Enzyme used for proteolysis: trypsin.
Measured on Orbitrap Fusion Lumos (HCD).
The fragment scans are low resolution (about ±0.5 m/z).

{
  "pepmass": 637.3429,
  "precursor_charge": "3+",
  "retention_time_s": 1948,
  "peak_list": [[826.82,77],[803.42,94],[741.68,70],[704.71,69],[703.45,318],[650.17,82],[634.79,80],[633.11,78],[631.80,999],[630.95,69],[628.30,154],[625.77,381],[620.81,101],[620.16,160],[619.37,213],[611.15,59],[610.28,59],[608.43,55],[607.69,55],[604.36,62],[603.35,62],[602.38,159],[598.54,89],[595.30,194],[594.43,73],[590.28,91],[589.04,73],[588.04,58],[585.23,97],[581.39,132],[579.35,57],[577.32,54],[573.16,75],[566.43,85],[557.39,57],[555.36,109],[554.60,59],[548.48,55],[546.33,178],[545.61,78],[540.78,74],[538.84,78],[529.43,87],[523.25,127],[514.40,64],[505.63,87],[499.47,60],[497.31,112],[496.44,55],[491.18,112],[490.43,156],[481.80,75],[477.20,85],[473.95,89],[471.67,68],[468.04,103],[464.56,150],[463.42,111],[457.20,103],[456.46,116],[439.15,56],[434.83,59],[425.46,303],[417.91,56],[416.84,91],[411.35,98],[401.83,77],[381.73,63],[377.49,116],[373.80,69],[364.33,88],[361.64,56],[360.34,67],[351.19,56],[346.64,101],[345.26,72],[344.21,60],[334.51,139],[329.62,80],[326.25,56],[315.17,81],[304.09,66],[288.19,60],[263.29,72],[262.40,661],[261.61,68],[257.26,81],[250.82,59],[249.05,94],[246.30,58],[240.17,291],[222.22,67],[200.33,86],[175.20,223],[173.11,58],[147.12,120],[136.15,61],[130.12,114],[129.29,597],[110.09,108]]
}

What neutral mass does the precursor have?
Multiplying (m/z − 1.00728) by 3 gives a neutral mass of 1909.007 Da.

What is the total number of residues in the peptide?
A total of 17 residues.

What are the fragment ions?
- imm H, 110.09
- y1-H2O or b2^2, 129.29
- y1, 147.12
- b2-H2O, 240.17
- b3, 315.17
- b8-H2O^2, 425.46
- b9^2, 491.18
- y5, 602.38
- y5 isotope, 603.35
- precursor-H2O^3, 631.80
- y6, 703.45

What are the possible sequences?
EKGNLTHSLQVTQQQAK (confident, 99%)

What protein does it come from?
Rootletin (Crocc, Q8CJ40, Mus musculus), residues 605 to 621.

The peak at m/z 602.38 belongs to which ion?
m/z 602.38 corresponds to y5, i.e. the last 5 residues (QQQAK), charge 1+.

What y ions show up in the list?
y1, y5 and y6.